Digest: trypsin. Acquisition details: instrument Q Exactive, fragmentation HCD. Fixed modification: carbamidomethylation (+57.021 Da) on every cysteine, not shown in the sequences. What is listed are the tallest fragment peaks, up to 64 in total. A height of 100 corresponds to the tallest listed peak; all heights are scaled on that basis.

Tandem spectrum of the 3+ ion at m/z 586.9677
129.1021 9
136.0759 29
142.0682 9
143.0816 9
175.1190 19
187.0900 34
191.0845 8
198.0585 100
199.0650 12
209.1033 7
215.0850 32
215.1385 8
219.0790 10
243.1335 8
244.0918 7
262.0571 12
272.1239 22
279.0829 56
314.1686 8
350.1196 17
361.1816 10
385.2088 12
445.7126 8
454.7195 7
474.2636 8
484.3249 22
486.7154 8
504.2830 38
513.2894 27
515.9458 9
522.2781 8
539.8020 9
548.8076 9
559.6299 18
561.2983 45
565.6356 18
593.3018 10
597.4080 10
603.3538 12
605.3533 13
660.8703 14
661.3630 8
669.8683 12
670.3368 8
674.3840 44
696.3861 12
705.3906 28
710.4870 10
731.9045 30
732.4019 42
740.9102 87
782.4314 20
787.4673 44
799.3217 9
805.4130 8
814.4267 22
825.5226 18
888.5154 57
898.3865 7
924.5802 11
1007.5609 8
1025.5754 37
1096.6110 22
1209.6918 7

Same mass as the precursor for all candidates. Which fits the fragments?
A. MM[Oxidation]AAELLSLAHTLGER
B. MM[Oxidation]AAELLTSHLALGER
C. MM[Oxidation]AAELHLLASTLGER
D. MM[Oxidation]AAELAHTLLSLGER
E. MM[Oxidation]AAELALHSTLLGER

The answer is D.

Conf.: 95%
Fragment assignments: 740.9102 y14(2+), 888.5154 y8, 279.0829 b2, 561.2983 y5, 787.4673 y7, 674.3840 y6, 732.4019 y14-NH3(2+), 504.2830 y9-H2O(2+), 1025.5754 y9, 215.0850 b2-CH4SO, 731.9045 y14-H2O(2+), 705.3906 y13(2+), 513.2894 y9(2+), 814.4267 y15(2+), 1096.6110 y10, 272.1239 AAE internal, 782.4314 y15-CH4SO(2+), 175.1190 y1, 565.6356 p-CH4SO(3+), 350.1196 b3, 660.8703 y12-H2O(2+), 605.3533 y11(2+), 385.2088 AAEL internal, 669.8683 y12(2+), 696.3861 y13-H2O(2+), 361.1816 y3, 219.0790 M[Oxidation]A internal, 548.8076 y10(2+), 143.0816 AA internal, 539.8020 y10-H2O(2+), 661.3630 y12-NH3(2+), 215.1385 TL internal, 805.4130 y15-H2O(2+), 191.0845 M[Oxidation]A-CO internal, 243.1335 EL internal, 1007.5609 y9-H2O, 314.1686 AEL internal, 486.7154 b9(2+), 474.2636 y4, 209.1033 AH internal, 1209.6918 y11